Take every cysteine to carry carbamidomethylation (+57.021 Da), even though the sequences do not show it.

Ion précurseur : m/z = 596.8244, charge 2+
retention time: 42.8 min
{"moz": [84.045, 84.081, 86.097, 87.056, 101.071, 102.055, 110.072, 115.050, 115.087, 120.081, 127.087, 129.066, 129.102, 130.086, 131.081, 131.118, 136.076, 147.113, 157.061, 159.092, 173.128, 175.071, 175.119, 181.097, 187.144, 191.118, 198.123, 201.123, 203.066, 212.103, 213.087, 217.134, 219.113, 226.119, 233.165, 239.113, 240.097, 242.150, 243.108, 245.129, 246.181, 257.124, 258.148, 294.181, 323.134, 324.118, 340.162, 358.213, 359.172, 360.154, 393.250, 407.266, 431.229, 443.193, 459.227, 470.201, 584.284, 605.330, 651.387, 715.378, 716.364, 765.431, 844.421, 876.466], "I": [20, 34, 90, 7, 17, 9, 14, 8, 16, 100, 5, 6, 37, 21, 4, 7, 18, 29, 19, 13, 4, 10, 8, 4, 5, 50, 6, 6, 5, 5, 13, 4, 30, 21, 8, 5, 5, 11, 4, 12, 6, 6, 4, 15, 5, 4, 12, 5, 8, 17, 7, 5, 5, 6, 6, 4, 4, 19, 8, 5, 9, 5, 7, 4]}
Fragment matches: 147.113 y1, 246.181 y2, 393.250 y3, 605.330 y5, 431.229 y7(2+), 219.113 b2, 129.102 y1-H2O, 130.086 y1-NH3, 715.378 y6-H2O, 716.364 y6-NH3, 844.421 y7-NH3, 191.118 a2, 198.123 internal QP-CO, 213.087 internal PD, 226.119 internal QP, 242.150 internal LQ, 257.124 internal QQ, 360.154 internal PDF, 459.227 internal PDFV, 84.045 Q-NH3 immonium, 84.081 K-NH3 immonium, 86.097 L/I immonium, 101.071 Q immonium, 120.081 F immonium
First choice: AFLQQPDFVK, almost certain, 99%
PTMs: none | Elemental formula: C57H85N13O15 | Monoisotopic mass: 1191.6288 Da | Matched intensity: 65% | Backbone bonds with an ion: 6 of 9 | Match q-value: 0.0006 | Order not shown by the fragments: A1-F2, P6-D7

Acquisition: Peptides were generated by digestion with trypsin. The fragments were produced by HCD.